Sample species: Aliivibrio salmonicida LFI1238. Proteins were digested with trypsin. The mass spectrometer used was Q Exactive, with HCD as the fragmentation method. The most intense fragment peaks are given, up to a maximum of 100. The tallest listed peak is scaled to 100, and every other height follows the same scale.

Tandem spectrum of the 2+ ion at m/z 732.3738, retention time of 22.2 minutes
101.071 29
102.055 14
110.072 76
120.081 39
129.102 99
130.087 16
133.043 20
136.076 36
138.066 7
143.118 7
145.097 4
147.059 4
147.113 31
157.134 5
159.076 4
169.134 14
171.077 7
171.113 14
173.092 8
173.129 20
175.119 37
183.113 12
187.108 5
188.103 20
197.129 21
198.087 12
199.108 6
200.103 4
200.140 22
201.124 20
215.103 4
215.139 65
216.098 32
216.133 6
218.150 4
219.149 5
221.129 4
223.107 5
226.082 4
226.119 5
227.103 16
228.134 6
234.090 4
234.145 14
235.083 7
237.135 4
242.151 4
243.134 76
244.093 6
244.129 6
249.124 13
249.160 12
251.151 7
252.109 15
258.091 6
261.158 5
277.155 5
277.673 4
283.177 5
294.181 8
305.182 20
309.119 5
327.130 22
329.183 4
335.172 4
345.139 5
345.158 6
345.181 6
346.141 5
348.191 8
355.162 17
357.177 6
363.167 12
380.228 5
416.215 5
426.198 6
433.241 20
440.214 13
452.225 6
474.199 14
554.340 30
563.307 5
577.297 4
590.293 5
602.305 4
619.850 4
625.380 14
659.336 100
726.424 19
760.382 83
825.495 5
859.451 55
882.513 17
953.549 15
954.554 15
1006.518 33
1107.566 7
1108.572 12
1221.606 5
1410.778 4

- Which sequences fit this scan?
  1) IENTFVTPEQASK 99%

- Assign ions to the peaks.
  imm(Q) 101.071, imm(E) 102.055, imm(F) 120.081, y1-H2O 129.102, y1-NH3 130.087, y1 147.113, a2 215.139, y2-H2O 216.133, y2 234.145, b2 243.134, y3 305.182, internal ENT-H2O 327.130, a3 329.183, internal ENT 345.139, internal NTF-H2O 345.158, internal TFV 348.191, internal PEQ 355.162, b3 357.177, internal NTF 363.167, y4-NH3 416.215, internal PEQA 426.198, y4 433.241, b4-H2O 440.214, y11-H2O²⁺ 602.305, y6 659.336, y7 760.382, y8 859.451, y9 1006.518, y10 1107.566, y11 1221.606
Likely co-fragmented peptide: HNVTKPVVSYIAGVTAPPGKR, charge 3, m/z 731.08; its peaks: y1 175.119, b2 252.109, b4 452.225, y5 554.340, y6 625.380, y7 726.424, y8 825.495, y9 882.513, y10 953.549